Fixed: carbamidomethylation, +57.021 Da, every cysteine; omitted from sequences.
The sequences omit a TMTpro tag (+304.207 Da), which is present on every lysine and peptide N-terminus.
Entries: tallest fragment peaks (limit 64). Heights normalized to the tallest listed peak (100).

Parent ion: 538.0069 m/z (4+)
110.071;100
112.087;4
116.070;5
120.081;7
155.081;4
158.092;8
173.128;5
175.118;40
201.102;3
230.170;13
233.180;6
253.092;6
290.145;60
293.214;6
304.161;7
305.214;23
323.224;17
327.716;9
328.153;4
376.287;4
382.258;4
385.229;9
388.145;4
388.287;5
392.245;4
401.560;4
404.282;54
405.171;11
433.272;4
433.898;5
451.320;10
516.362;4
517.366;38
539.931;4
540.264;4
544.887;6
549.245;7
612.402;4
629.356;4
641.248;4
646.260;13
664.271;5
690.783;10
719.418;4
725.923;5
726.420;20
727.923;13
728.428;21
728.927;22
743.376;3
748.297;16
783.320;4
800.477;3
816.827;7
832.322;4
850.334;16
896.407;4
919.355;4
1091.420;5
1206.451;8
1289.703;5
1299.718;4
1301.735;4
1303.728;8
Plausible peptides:
  VIHDVCRN[+0.9840]GECVN[+0.9840]DR | 0.99
Mods: deamidation on N8 and deamidation on N13
Chemical formula: C80[13C]7H142N26[15N]2O31S2
Error: -1.3 ppm
From protein: Fibrillin-1 (FBN1, P35555)
Observed mass: 2147.998 Da
Peak identities: Imm-H at 110.071, Imm-R-NH3 at 112.087, y1-NH3+ at 158.092, y1+ at 175.118, internal HD at 253.092, y2+ at 290.145, tag ion at 305.214, b3++ at 327.716, a1+ at 376.287, b4++ at 385.229, y3-NH3+ at 388.145, b1+ at 404.282, y3+ at 405.171, b8+++ at 433.898, b2+ at 517.366, y13+++ at 544.887, y10++ at 641.248, y5-H2O+ at 646.260, y5+ at 664.271, y11++ at 690.783, b10++ at 743.376, y12++ at 748.297, y13++ at 816.827, y7-H2O+ at 832.322, y7+ at 850.334

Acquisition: Taxonomy: Homo sapiens. For digestion, trypsin was used. Run on Orbitrap Exploris 480, fragmented with HCD.